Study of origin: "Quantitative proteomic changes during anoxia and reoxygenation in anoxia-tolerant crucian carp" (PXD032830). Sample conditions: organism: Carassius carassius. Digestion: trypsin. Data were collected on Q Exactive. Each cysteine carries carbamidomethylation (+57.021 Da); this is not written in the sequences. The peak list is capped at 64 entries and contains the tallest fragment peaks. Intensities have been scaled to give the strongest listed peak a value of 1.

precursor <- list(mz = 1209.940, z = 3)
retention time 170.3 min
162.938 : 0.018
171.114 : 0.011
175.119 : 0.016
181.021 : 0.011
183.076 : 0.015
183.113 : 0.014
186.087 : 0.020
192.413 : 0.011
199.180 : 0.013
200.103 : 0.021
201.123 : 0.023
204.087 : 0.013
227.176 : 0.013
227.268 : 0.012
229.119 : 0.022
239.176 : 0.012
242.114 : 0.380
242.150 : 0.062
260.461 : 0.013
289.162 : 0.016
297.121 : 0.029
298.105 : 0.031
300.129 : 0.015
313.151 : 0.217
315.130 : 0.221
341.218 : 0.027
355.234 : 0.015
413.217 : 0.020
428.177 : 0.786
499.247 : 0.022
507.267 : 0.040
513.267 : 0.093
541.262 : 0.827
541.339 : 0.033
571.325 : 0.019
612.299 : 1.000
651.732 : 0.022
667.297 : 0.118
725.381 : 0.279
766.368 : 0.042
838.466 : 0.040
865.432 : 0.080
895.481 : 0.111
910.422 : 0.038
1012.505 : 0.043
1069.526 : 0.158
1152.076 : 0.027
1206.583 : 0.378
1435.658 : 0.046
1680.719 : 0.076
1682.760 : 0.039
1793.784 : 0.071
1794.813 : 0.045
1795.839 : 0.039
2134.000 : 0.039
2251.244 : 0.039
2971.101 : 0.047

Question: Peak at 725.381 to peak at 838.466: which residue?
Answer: gap=113.085; residue=leucine or isoleucine (L/I); residue mass=113.084

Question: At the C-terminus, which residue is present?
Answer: R, that is, arginine.

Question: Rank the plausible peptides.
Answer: (ac)-AQADIALIGLAVMGQNLILNMNDHGFVVCAFNR
Posterior probability: 0.99
Runners-up: none close

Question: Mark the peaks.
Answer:
171.114  internal IG
175.119  y1
186.087  internal GQ
199.180  internal LI-CO
200.103  internal QA
201.123  internal DI-CO
227.176  internal LI
229.119  internal DI
242.114  b2
242.150  internal GLA
289.162  y2
300.129  internal GQN
313.151  b3
315.130  internal QAD
341.218  internal NLI
355.234  internal ALIG
413.217  internal GQNL
428.177  b4
507.267  y4
513.267  a5
541.262  b5
612.299  b6
667.297  y5
725.381  b7
766.368  y6
838.466  b8
865.432  y7
895.481  b9
1012.505  y8
1069.526  y9
1206.583  y10
1435.658  y12

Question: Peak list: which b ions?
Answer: b2, b3, b4, b5, b6, b7, b8 and b9.